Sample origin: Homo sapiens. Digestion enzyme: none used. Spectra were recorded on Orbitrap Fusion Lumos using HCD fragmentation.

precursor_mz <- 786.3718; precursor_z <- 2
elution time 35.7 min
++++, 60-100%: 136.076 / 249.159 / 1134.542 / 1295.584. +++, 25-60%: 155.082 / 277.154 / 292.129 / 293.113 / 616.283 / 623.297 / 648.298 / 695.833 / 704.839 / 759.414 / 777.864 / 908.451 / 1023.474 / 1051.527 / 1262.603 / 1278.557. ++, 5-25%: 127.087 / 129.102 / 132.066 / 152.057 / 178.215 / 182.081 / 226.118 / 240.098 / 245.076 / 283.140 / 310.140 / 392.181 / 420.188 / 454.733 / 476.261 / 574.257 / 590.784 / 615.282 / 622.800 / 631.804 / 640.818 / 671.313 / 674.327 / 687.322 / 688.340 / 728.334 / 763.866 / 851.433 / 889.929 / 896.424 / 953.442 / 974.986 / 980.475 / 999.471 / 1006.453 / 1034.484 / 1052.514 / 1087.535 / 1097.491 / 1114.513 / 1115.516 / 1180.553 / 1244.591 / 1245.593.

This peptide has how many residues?
Residues: 12.

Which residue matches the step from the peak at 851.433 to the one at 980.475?
The spacing comes out at 129.042. That corresponds to glutamate (E), residue mass 129.043.

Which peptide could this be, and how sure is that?
- YLDEAEREKQQY: 99%

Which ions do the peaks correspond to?
y(1) (182.081) | y(2) (310.140) | y(6) (851.433) | y(7) (980.475) | y(8) (1051.527) | y(9) (1180.553) | y(9)^2 (590.784) | y(10) (1295.584) | y(10)^2 (648.298) | y(11)^2 (704.839) | b(2) (277.154) | b(3) (392.181) | b(8) (1006.453) | b(9) (1134.542) | b(10) (1262.603) | b(10)^2 (631.804) | b(11)^2 (695.833) | y(2)-H2O (292.129) | y(2)-NH3 (293.113) | y(3)-H2O (420.188) | y(8)-NH3 (1034.484) | y(10)-NH3 (1278.557) | b(5)-H2O (574.257) | b(10)-H2O (1244.591) | b(10)-H2O^2 (622.800) | b(10)-NH3^2 (623.297) | b(11)-NH3^2 (687.322) | a(2) (249.159) | precursor-NH3^2 (777.864) | DE internal (245.076) | immonium Y (136.076) | b(10)-H2O M+1 (1245.593)

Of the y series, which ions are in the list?
y1, y2, y6, y7, y8, y9, y10 and y11.

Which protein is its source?
SWI/SNF-related matrix-associated actin-dependent regulator of chromatin subfamily E member 1-related (HMG20B, Q9P0W2), residues 119 to 130.

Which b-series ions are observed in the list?
b2, b3, b8, b9, b10 and b11.